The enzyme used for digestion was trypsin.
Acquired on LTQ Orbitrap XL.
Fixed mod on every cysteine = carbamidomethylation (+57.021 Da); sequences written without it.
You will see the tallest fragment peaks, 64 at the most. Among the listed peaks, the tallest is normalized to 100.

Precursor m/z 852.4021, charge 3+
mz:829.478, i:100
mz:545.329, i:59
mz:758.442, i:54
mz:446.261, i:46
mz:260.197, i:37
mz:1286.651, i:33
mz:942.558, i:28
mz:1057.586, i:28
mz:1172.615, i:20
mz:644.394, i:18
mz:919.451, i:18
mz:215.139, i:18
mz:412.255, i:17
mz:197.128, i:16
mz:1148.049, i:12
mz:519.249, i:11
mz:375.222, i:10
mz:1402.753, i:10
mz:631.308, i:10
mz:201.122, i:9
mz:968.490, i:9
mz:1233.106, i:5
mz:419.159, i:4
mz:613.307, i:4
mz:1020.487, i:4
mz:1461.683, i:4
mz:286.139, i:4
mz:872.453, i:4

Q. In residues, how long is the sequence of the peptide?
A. Residues: 24.

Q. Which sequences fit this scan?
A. LTMADVMGESAYNDDLANVVADLK
Match confidence: very high, 99%

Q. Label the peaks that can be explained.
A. 260.197 y(2) +LK | 375.222 y(3) +D | 446.261 y(4) +A | 545.329 y(5) +V | 644.394 y(6) +V | 758.442 y(7) +N | 829.478 y(8) +A | 942.558 y(9) +L | 1057.586 y(10) +D | 1172.615 y(11) +D | 1286.651 y(12) +N | 215.139 b(2) +LT | 631.308 b(6) | 197.128 b(2)-H2O | 613.307 b(6)-H2O | 286.139 internal ADV | 419.159 internal TMAD

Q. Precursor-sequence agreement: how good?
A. Calculated m/z: 852.4050; error: -3.4 ppm.